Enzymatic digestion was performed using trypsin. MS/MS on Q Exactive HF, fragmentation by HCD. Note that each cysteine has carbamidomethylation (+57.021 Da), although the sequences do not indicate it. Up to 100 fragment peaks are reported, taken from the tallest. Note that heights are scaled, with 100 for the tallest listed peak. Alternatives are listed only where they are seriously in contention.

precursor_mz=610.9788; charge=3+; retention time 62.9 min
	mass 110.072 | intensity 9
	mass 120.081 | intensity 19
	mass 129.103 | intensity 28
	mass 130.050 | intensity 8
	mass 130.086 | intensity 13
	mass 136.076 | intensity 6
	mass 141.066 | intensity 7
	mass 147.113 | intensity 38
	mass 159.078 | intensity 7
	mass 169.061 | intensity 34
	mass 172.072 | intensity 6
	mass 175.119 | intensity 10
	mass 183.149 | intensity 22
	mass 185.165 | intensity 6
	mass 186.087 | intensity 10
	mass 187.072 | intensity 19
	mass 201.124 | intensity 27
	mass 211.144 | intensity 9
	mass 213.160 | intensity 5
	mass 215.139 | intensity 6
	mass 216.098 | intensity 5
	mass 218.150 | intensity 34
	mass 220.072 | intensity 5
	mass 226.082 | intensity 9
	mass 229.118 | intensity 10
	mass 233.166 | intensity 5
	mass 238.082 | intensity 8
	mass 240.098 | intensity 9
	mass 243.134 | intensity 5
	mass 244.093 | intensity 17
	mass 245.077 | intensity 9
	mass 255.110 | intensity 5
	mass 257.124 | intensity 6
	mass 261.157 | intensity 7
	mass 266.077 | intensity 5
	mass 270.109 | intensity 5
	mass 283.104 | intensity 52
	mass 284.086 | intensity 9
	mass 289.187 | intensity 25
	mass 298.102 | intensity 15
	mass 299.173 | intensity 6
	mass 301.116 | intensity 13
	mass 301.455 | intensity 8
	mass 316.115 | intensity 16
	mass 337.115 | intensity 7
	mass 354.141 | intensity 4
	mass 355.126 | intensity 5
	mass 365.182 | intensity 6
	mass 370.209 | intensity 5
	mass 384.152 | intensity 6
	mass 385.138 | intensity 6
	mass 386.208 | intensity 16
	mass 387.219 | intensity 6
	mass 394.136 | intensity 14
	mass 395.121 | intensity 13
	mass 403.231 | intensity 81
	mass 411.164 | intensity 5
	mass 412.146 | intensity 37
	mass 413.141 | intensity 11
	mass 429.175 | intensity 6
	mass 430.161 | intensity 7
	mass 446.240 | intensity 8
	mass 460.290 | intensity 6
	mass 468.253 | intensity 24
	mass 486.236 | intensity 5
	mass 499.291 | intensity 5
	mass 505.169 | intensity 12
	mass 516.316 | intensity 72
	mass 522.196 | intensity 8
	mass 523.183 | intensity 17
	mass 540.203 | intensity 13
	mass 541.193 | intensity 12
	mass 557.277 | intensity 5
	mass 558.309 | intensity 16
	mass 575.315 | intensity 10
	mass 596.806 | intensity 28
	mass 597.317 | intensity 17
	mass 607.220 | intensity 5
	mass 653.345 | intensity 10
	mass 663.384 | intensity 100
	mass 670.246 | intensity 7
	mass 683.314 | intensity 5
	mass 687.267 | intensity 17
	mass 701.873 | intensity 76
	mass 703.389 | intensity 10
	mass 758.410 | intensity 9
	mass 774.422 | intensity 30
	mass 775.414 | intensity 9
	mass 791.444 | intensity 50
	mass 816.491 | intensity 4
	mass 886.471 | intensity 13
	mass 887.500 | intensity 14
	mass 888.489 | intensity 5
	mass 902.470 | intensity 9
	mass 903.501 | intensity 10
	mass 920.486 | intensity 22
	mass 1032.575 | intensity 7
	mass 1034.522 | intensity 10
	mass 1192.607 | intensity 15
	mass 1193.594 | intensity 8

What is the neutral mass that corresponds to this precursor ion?
1829.915 Da [(m/z − 1.00728) × 3].

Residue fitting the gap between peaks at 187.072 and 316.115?
A difference of 129.043 is observed; it matches glutamate (E), residue mass 129.043.

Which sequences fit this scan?
EGELPICESLKDTIAR (prob. 99%)

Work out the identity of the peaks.
175.119: y1; 460.290: y4; 575.315: y5; 816.491: y7; 1032.575: y9; 1192.607: y10; 596.806: y10(2+); 653.345: y11(2+); 701.873: y12(2+); 758.410: y13(2+); 187.072: b2; 316.115: b3; 169.061: b2-H2O; 298.102: b3-H2O; 159.078: a2